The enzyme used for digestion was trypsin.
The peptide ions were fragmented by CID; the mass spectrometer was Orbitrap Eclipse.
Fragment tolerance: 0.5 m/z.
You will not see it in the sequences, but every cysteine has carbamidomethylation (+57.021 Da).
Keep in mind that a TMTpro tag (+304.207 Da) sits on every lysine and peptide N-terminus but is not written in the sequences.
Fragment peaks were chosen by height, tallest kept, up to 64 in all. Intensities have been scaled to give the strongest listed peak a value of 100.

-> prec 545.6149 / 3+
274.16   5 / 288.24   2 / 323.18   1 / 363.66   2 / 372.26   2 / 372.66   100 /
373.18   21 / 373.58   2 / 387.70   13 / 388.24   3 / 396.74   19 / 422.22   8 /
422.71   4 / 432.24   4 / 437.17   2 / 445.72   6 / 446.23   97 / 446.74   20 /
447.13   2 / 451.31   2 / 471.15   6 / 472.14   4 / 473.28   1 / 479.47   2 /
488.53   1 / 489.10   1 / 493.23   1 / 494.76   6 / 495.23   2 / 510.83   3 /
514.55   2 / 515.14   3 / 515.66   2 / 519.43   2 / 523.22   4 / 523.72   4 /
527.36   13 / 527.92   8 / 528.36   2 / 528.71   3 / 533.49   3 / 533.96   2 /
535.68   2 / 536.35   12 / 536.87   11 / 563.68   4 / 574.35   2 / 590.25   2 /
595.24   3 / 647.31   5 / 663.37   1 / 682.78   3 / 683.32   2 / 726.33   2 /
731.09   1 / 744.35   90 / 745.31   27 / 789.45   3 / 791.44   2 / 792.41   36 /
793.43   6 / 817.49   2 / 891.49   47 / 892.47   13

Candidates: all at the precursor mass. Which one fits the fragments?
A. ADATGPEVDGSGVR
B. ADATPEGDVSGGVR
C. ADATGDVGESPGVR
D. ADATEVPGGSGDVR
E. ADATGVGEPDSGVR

D: ADATEVPGGSGDVR. The counts of b and y ions that match are 5 for A, 6 for B, 4 for C, 12 for D and 4 for E.

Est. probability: 99%
Fragment ions:
274.16 y2
446.23 y4
590.25 y6
647.31 y7
744.35 y8
372.66 y8^2
422.22 y9^2
792.41 b5
396.74 b5^2
891.49 b6
494.76 b7^2
745.31 y8 M+1
793.43 b5 M+1
892.47 b6 M+1